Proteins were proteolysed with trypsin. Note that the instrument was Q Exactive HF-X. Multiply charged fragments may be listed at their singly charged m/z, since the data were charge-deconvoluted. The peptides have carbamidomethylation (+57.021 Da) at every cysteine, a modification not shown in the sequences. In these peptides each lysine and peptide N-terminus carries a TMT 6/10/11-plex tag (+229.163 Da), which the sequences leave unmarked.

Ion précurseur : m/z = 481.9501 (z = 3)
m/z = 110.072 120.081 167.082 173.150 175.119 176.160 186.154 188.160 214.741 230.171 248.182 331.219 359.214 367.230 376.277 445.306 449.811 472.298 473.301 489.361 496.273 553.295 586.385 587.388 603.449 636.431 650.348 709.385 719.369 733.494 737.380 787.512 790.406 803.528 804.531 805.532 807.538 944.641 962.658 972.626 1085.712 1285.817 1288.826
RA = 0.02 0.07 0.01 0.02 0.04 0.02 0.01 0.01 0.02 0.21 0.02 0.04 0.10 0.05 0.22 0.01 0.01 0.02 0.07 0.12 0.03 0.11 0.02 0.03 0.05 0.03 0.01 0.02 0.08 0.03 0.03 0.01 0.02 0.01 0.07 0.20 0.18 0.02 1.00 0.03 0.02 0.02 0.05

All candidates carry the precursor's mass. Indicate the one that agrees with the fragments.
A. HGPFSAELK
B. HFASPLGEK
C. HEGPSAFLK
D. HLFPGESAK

It is C, HEGPSAFLK.

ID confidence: 99%
Matched peaks: 110.07 [imm H]; 120.08 [imm F]; 230.17 [cleaved tag]; 367.23 [b1]; 376.28 [y1]; 489.36 [y2]; 496.27 [b2]; 553.30 [b3]; 636.43 [y3]; 650.35 [b4]; 709.39 [a5]; 719.37 [b5-H2O]; 737.38 [b5]; 790.41 [b6-H2O]